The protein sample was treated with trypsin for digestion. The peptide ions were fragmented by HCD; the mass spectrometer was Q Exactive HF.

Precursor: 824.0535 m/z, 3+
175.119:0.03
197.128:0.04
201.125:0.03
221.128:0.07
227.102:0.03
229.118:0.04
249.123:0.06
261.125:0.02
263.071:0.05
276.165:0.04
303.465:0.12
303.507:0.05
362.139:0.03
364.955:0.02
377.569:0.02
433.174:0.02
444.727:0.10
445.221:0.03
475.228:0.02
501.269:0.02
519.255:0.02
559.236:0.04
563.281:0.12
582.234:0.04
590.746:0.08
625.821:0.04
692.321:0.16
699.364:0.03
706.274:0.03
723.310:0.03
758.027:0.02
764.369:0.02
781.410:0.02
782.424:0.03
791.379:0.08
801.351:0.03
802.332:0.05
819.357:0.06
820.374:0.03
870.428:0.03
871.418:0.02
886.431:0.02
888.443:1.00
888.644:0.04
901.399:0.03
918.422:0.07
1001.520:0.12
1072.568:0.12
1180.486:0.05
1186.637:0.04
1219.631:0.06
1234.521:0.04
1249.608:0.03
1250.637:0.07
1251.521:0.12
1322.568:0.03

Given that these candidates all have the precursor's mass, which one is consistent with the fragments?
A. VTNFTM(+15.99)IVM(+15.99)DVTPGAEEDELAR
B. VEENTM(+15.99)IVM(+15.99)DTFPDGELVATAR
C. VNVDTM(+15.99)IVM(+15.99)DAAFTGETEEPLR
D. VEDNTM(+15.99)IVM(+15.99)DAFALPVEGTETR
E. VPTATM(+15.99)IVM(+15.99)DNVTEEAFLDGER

Choice D, VEDNTM(+15.99)IVM(+15.99)DAFALPVEGTETR. b and y ion matches: 3 for A, 2 for B, 3 for C, 18 for D and 2 for E.

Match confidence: almost certain, 99%
Fragment ions:
175.119	y1+
197.128	int. PV
201.125	a2+
229.118	b2+
261.125	int. M(+15.99)I
263.071	int. M(+15.99)D
276.165	y2+
362.139	int. VM(+15.99)D
433.174	int. VM(+15.99)DA
444.727	y8++
501.269	y9++
559.236	b5+
563.281	y5+
692.321	y6+
706.274	b6+
791.379	y7+
801.351	b7-H2O+
802.332	b7-NH3+
819.357	b7+
870.428	y8-H2O+
871.418	y8-NH3+
888.443	y8+
901.399	b8-NH3+
918.422	b8+
1001.520	y9+
1072.568	y10+
1180.486	b10+
1219.631	y11+
1251.521	b11+